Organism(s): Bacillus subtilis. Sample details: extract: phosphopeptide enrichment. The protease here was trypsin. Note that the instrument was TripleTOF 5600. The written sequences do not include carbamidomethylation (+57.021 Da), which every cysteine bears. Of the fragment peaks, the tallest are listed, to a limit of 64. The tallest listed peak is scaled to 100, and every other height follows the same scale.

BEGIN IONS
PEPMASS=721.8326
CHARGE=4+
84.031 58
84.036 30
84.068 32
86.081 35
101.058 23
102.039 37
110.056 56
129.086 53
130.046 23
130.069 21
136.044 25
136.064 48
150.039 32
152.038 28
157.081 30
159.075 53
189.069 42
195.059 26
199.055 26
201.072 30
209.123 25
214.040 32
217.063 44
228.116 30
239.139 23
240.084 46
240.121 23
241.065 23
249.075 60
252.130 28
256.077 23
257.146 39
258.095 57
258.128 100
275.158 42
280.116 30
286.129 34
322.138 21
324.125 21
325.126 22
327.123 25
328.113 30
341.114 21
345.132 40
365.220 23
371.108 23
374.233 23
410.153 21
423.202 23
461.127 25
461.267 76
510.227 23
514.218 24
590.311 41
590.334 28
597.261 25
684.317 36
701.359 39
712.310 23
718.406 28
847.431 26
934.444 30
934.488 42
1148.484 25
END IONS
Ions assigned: 374.233 [y3]; 461.267 [y4]; 590.311 [y5]; 847.431 [y7]; 934.444 [y8]; 701.359 [y6-NH3]; 322.138 [a3]
Candidates, best first:
  TM(ox)TDGYDSWWHVGVAEVSEQESVQK: 60%
Precursor neutral mass: 2883.301 Da